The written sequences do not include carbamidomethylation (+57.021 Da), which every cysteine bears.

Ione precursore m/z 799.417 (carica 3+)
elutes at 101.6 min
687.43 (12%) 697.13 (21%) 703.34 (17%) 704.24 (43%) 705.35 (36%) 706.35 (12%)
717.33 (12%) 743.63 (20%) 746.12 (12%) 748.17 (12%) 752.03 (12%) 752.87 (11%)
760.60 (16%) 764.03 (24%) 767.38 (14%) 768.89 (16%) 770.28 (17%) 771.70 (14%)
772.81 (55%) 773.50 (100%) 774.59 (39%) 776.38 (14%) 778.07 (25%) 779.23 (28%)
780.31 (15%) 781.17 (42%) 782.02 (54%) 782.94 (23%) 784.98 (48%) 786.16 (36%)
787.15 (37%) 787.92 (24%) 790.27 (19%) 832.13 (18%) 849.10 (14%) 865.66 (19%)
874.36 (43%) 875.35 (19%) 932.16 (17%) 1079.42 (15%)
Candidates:
#1 (+42.01)-MDFLRNLFTQTLGLGSQKER [good]
PTMs: acetylation on the N-terminus
Chemical formula: C105H170N30O32S
Backbone bonds with an ion: 4 of 19
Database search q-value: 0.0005
Ion assignments:
m/z 704.24: y6
m/z 790.27: b13^2+
m/z 874.36: y8
m/z 1079.42: b8

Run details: Cleaved with trypsin. MS2 fragmentation method: CID. Expect fragment mass errors of up to 0.5 m/z.